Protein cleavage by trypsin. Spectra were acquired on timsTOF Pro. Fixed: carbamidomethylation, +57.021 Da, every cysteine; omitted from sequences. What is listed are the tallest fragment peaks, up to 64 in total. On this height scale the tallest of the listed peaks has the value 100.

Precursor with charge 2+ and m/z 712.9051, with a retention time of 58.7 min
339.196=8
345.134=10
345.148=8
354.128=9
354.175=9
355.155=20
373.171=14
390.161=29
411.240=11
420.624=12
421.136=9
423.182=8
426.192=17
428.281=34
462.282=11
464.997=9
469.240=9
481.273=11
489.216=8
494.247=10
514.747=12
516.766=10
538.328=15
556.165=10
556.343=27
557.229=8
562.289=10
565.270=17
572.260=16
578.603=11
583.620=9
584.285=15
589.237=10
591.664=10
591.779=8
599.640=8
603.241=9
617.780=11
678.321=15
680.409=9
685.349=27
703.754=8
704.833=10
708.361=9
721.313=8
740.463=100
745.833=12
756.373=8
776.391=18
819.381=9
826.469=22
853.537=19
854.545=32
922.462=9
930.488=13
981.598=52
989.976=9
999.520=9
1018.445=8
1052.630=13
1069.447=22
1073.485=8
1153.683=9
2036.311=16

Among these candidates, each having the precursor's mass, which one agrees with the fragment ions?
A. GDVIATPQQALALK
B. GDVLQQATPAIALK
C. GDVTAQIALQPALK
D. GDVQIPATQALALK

The answer is GDVTAQIALQPALK, option C. Count of matched b and y ions: 1 for A, 1 for B, 10 for C and 1 for D.

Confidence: confident, 99%
Interpreted peaks: 339.196 -> LQP internal; 355.155 -> b4-H2O; 373.171 -> b4; 426.192 -> b5-H2O; 428.281 -> y4; 556.343 -> y5; 572.260 -> b6; 685.349 -> b7; 740.463 -> y7; 756.373 -> b8; 853.537 -> y8; 981.598 -> y9; 1052.630 -> y10; 1153.683 -> y11